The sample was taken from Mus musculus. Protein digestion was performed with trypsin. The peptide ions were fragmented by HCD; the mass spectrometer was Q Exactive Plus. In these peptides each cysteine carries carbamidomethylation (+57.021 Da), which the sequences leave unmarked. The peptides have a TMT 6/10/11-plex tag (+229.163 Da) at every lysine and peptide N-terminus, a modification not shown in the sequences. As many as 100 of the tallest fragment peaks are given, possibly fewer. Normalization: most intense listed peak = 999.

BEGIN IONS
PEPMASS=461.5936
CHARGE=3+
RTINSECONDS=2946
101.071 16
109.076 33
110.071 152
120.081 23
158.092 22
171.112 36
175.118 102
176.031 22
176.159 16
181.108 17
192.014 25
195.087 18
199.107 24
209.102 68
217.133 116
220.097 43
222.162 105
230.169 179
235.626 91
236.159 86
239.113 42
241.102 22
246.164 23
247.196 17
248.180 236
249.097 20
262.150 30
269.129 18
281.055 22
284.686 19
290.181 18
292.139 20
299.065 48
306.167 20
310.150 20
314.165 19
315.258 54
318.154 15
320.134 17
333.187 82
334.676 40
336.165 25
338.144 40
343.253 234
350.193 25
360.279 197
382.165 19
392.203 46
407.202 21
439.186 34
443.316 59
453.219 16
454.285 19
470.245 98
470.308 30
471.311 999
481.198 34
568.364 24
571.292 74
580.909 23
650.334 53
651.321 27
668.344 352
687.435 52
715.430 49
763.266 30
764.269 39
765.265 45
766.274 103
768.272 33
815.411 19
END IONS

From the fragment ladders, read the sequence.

The precursor is at m/z 461.5936, its charge is 3+, and its neutral mass is 1381.759 Da.

y ladder from the C-terminus, baseline water + proton = 19.018:
y1 175.118: +156.100 = R
y2 262.150: +87.032 = S
y3 333.187: +71.037 = A
y4 470.245: +137.058 = H
y5 571.292: +101.047 = T
y6 668.344: +97.052 = P
y7 815.411: +147.067 = F
Taking the last y ion from MH+ leaves 567.36 = a gap, left open

b ladder, read from the N-terminal end, beginning with a proton (1.007):
b1 343.253: +342.246 = L/I with the terminal +229.16
b2 471.311: +128.058 = Q
b3 568.364: +97.053 = P
b4 715.430: +147.066 = F

The matched sequence, LQPFPTHASR, has a theoretical mass of 1381.767 Da. Telling L from I takes more than these masses.

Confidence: 0.99
Peak annotations: 101.071 imm(Q); 110.071 imm(H); 120.081 imm(F); 158.092 y_1-NH3; 171.112 int. PT-CO; 175.118 y_1; 181.108 int. HA-CO; 199.107 int. PT; 209.102 int. HA; 230.169 whole tag; 235.626 y_4++; 239.113 int. TH; 262.150 y_2; 292.139 int. THA-H2O; 310.150 int. THA; 315.258 a_1; 318.154 int. PTH-H2O; 333.187 y_3; 334.676 y_6++; 336.165 int. PTH; 343.253 b_1; 407.202 int. PTHA; 443.316 a_2; 453.219 y_4-NH3; 454.285 b_2-NH3; 470.245 y_4; 471.311 b_2; 568.364 b_3; 571.292 y_5; 650.334 y_6-H2O; 651.321 y_6-NH3; 668.344 y_6; 687.435 a_4; 715.430 b_4; 815.411 y_7